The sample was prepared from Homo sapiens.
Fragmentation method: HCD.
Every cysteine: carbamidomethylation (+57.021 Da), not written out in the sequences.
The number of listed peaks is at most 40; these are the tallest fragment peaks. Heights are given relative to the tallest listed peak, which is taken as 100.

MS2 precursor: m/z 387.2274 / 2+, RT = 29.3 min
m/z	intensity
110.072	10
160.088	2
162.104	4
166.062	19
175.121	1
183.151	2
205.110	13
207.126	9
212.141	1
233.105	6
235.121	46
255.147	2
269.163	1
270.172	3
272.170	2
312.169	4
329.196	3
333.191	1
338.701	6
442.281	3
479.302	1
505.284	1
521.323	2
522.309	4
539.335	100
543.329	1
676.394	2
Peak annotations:
y1 +R 175.12
y3 +GP 329.20
y4 +L 442.28
y5 +P 539.34
y5(2+) 270.17
y6 +H 676.39
y6(2+) 338.70
b2 +PH 235.12
y2-17 255.15
y3-17 312.17
y5-17 522.31
a2 207.13
immonium H 110.07
Suggested sequence: PHPLGPR (0.99)
From protein: SH3 domain-binding protein 5-like (SH3BP5L, Q7L8J4); Residues: 281-287; Taxon: Homo sapiens; Order not shown by the fragments: G5-P6